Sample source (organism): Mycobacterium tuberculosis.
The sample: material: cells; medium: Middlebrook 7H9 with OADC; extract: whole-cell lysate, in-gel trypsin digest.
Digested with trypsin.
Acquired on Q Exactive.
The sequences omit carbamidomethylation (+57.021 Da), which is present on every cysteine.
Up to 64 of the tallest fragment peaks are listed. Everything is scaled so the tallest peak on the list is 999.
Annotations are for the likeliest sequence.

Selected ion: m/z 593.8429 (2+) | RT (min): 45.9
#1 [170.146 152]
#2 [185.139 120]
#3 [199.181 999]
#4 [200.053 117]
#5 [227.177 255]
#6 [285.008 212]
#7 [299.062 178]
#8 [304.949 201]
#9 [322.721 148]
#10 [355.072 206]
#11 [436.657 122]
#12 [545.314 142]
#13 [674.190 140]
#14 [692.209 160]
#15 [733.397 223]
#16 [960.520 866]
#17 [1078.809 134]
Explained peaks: 545.314 (y5), 733.397 (y7 +ST), 960.520 (y10 +GGL), 227.177 (b2 +LI), 199.181 (a2)
Top candidate: LIGGLSTIGAER
Confidence in the match: 90%
Formula: C51H91N15O17
Theoretical neutral mass: 1185.6717 Da
Mass error: -0.4 ppm
Explained intensity: 57%
Residues whose order the peaks leave open: G3-L5, S6-T7, I8-R12